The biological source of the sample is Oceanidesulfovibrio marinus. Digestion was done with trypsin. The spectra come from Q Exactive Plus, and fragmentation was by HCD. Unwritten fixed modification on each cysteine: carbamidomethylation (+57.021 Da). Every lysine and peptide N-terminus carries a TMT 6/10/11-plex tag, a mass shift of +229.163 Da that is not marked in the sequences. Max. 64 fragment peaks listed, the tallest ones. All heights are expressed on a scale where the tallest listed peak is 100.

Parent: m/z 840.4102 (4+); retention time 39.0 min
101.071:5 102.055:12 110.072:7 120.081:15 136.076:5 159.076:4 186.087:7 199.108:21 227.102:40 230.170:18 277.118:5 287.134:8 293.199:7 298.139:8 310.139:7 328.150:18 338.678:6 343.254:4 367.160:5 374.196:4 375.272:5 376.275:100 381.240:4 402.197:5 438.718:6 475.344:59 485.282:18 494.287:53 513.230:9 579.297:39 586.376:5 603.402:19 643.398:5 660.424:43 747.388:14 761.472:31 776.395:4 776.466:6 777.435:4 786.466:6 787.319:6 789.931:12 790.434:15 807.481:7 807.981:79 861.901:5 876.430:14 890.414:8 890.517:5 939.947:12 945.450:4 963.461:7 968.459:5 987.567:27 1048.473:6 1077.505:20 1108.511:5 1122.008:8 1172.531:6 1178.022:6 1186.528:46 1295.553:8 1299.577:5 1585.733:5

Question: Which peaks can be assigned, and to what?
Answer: 101.071 imm. Q; 102.055 imm. E; 110.072 imm. H; 120.081 imm. F; 136.076 imm. Y; 159.076 TG internal; 186.087 GQ internal; 199.108 PT internal; 227.102 EP internal; 230.170 intact tag; 277.118 FE internal; 287.134 TGQ internal; 298.139 EPA internal; 310.139 PET-H2O internal; 328.150 PET internal; 376.275 y1; 381.240 y5 2+; 475.344 y2; 485.282 y7-H2O 2+; 494.287 y7 2+; 513.230 PETGQ internal; 579.297 b3; 586.376 y3-NH3; 603.402 y3; 643.398 y4-NH3; 660.424 y4; 747.388 b5; 761.472 y5; 861.901 b13 2+; 876.430 b6; 890.414 b14 2+; 890.517 y6; 939.947 b15 2+; 945.450 b7-H2O; 963.461 b7; 968.459 b16 2+; 987.567 y7; 1048.473 b17 2+; 1077.505 b8; 1122.008 b18 2+; 1178.022 b19-NH3 2+; 1186.528 b19 2+; 1299.577 b21 2+; 1585.733 b12

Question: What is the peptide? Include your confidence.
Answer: GYEPAESNPTYFHGVGCFEPETGQVK
Assignment confidence: confident
Not ruled out: none

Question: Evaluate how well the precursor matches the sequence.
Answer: The theoretical value, m/z 840.4077, yields a relative error of +2.9 ppm.

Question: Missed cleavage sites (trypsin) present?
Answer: None.

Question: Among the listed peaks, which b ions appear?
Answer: b3, b5, b6, b7, b8, b12, b13, b14, b15, b16, b17, b18, b19 and b21.